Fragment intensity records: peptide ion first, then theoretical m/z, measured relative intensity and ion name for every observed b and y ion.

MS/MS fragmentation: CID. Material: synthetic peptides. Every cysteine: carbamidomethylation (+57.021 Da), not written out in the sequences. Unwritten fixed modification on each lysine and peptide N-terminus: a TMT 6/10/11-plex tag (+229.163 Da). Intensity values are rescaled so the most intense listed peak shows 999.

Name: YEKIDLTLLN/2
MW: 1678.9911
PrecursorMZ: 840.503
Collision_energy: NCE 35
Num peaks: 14
393.234 10 b1
522.276 30 b2
554.326 739 b5 2+
610.868 120 b6 2+
661.392 290 b7 2+
717.934 639 b8 2+
774.476 999 b9 2+
879.534 10 b3
992.618 20 b4
1107.645 60 b5
1158.729 10 y8
1220.729 30 b6
1321.777 20 b7
1434.861 10 b8

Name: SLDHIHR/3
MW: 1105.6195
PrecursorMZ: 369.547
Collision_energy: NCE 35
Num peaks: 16
156.593 20 y2 2+
175.119 290 y1
213.135 80 y3 2+
281.664 749 y4 2+
312.178 619 y2
317.202 20 b1
339.178 30 y5 2+
341.690 999 b4 2+
398.232 150 b5 2+
425.262 579 y3
430.286 70 b2
466.761 260 b6 2+
545.313 789 b3
562.321 20 y4
682.372 200 b4
795.456 70 b5

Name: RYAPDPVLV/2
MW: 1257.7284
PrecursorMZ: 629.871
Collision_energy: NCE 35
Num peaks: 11
231.170 30 y2
386.271 10 b1
416.729 999 b5 2+
427.292 130 y4
465.256 30 b6 2+
514.790 220 b7 2+
549.335 10 b2
571.332 420 b8 2+
620.372 60 b3
832.451 340 b5
1028.573 50 b7